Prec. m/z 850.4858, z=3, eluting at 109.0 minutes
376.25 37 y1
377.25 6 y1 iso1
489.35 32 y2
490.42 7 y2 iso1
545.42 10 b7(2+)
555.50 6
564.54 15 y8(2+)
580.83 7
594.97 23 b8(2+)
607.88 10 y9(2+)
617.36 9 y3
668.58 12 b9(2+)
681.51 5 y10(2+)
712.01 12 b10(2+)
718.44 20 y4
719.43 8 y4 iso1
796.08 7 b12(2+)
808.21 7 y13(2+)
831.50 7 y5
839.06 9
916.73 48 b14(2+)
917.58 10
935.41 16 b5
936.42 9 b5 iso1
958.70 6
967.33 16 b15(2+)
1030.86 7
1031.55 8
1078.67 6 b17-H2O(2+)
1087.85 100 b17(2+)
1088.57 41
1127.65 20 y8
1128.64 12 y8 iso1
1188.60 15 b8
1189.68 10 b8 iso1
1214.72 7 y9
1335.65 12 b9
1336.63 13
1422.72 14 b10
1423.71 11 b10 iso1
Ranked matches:
* [TMT6plex]-LWYENPGVFSPAQLTQIK[TMT6plex] - 0.99
Theoretical neutral mass: 2548.4095 Da; Precursor error: +10.2 ppm; Share of listed intensity explained: 83%; Cleavages seen: 11 of 17

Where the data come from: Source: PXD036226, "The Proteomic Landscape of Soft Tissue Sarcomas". The specimen is from Homo sapiens. The sample: material: formalin-fixed paraffin-embedded tumour tissue; clinical group: soft tissue sarcoma; mixed: 10 sarcoma patient samples plus pooled reference; fraction: high-pH fraction 04. Cleaved with trypsin. Which instrument and fragmentation? Orbitrap Fusion Lumos and CID. Fragments were measured at unit resolution, so match them within 0.5 m/z.